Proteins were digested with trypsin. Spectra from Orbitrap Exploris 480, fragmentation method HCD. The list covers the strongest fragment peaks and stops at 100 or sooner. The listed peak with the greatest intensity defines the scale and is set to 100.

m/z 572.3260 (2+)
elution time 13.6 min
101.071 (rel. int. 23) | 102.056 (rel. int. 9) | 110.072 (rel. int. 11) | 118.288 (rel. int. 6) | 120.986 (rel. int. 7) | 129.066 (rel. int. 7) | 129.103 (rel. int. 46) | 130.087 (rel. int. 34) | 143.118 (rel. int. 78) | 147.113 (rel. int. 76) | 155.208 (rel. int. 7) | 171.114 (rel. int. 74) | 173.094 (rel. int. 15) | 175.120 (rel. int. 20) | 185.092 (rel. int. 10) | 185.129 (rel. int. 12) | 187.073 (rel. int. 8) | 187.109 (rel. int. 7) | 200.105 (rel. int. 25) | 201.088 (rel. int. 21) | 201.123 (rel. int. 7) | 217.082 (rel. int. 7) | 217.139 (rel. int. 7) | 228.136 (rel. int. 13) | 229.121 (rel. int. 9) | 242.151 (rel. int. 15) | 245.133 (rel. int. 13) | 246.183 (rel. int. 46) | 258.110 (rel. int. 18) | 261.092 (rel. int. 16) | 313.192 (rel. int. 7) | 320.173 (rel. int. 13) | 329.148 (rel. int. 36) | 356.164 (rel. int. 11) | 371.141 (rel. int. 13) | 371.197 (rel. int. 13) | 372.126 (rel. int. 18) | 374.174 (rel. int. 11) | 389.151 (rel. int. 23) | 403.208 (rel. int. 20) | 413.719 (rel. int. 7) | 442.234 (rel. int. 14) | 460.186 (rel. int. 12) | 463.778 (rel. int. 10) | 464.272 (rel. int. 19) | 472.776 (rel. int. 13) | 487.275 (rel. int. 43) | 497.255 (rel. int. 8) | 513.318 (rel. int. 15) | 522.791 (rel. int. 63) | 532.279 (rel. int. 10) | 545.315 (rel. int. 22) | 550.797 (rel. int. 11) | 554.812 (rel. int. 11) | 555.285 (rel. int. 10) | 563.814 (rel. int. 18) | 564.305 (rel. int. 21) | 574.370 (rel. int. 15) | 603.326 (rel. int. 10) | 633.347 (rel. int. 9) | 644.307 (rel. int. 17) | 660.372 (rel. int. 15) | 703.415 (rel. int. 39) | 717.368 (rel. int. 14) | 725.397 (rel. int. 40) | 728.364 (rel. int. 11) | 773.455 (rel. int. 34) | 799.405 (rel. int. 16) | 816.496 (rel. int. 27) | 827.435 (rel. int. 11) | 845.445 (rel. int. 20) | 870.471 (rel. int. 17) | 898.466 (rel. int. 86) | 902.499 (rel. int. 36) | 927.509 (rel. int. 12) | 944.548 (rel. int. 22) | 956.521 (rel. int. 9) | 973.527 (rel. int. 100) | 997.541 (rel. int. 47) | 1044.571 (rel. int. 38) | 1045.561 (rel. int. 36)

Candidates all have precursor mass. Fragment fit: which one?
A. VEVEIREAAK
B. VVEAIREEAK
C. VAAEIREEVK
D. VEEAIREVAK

(C)
How many b and y ions match? 5 for A, 4 for B, 14 for C and 6 for D.

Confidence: 99%
Annotation: 147.113 (y1+ +K) | 246.183 (y2+ +V) | 660.372 (y5+ +REE) | 773.455 (y6+ +I) | 902.499 (y7+ +E) | 973.527 (y8+ +A) | 487.275 (y8++) | 1044.571 (y9+ +A) | 522.791 (y9++) | 171.114 (b2+ +VA) | 242.151 (b3+ +A) | 371.197 (b4+ +E) | 898.466 (b8+) | 997.541 (b9+ +V) | 129.103 (y1-H2O+) | 130.087 (y1-NH3+) | 956.521 (y8-NH3+) | 143.118 (a2+) | 870.471 (a8+) | 563.814 (parent-NH3++) | 173.094 (int AE-CO) | 201.088 (int AE) | 201.123 (int EV-CO) | 229.121 (int EV) | 102.056 (immonium E)
Likely interfering peptide: GIGAQNSIGGGGR, charge 2, m/z 572.30; its peaks: 175.120 (y1+) | 228.136 (b3+) | 403.208 (y5+) | 603.326 (y7+) | 717.368 (y8+)